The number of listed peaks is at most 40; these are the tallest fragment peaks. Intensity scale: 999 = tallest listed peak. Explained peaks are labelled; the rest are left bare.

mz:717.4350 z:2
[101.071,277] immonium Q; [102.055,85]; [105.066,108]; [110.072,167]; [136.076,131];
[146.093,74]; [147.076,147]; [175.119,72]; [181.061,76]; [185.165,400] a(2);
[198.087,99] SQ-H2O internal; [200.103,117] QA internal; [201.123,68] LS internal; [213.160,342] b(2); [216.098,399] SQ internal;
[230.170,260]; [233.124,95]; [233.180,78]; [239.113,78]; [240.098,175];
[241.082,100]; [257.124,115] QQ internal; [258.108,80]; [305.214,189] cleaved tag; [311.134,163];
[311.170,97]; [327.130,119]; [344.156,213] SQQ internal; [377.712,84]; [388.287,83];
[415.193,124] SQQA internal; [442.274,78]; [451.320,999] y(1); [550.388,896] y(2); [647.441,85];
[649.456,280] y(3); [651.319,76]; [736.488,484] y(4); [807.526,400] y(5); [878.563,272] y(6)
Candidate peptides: {"VLSQQAASVVK(tmtpro)": "99%"}
PTMs: a TMTpro tag on K11 | Molecular formula: C57[13C]7H113N15[15N]2O19 | Calculated mass: 1432.8574 Da | Intensity explained: 69% | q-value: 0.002 | Taxon: Homo sapiens | Order not fixed by the main ion series: V1-L2, S3-Q5

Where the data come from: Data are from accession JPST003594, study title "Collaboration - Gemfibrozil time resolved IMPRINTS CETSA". The sample was obtained from Homo sapiens. Proteins were subjected to digestion with trypsin. Instrument used: Q Exactive. Fragmentation used: HCD.